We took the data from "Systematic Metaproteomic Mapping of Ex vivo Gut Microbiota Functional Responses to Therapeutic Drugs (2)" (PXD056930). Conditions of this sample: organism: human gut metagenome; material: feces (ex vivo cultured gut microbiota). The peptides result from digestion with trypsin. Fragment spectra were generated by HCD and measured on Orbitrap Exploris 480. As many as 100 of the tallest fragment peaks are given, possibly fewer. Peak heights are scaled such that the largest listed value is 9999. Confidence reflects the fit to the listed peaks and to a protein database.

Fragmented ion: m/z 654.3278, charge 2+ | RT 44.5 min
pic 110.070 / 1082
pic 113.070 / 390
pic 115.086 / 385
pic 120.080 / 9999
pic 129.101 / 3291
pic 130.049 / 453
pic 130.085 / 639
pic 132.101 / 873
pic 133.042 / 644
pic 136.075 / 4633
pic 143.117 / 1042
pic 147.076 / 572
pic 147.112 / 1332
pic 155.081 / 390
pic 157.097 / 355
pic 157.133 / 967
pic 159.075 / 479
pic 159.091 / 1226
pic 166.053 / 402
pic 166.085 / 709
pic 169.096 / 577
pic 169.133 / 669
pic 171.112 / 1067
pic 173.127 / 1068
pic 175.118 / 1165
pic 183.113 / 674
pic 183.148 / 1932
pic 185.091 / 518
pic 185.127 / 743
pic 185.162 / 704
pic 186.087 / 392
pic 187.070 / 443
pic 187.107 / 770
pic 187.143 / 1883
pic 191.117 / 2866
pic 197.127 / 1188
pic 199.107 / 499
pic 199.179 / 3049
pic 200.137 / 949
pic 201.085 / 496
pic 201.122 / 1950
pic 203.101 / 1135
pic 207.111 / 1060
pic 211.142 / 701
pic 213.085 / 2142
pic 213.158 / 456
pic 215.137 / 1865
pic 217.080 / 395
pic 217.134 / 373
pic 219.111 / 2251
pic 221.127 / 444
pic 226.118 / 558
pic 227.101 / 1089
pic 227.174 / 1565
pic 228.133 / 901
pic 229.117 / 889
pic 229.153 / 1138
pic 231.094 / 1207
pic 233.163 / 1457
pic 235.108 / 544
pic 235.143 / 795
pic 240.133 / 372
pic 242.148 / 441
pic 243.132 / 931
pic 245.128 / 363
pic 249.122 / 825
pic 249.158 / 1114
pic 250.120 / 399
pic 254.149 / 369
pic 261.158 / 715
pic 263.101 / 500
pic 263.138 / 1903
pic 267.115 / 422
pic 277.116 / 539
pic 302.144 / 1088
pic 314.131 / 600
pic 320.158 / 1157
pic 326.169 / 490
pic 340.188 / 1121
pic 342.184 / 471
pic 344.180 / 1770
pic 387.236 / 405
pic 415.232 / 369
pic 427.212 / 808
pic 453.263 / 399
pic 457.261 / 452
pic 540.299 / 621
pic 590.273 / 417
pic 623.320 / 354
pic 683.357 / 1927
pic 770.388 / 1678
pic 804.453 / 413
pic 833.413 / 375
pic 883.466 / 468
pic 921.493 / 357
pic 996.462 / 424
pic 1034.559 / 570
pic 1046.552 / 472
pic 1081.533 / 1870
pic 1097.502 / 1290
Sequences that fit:
#1 PITDDLDVYTR (very weak)
Fragment annotation:
y1	175.118
y8	996.462
y9	1097.502
b2	211.142
b4	427.212
a2	183.148
immonium Y	136.075